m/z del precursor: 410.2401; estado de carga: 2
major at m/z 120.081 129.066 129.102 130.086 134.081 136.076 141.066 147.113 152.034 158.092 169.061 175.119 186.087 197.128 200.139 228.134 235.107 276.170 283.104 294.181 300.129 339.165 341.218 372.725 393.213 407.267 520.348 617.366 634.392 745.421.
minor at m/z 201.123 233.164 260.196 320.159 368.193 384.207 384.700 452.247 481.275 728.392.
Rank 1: GQNLLFK
Assignment confidence: 99%
PTMs: none
Error: +0.7 ppm
Intensity explained: 74%
Backbone bonds with an ion: 5 of 6
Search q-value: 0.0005
Measured neutral mass: 818.466 Da
Assignments: 294.181: y2, 634.392: y5, 147.113: y1, 169.061: b2-NH3, 186.087: b2, 129.102: y1-H2O, 130.086: y1-NH3, 407.267: y3, 341.218: int. NLL, 120.081: immonium F, 228.134: int. NL, 745.421: y6-NH3, 520.348: y4, 200.139: int. NL-CO, 158.092: a2, 276.170: y2-H2O, 283.104: b3-NH3, 617.366: y5-NH3, 300.129: b3

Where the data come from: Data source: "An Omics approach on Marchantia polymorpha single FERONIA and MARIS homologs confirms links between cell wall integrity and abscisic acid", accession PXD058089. The analysed material came from Marchantia polymorpha. The sample: run type: fraction series; material: thallus with rhizoids; pooled conditions: Tak-1, Tak-2, Mpfer-1, Mpmri-1; extract: strong cation exchange fractionation; fraction: SCX fraction 5. Digestion was done with trypsin. Run on Q Exactive Plus, fragmented with HCD.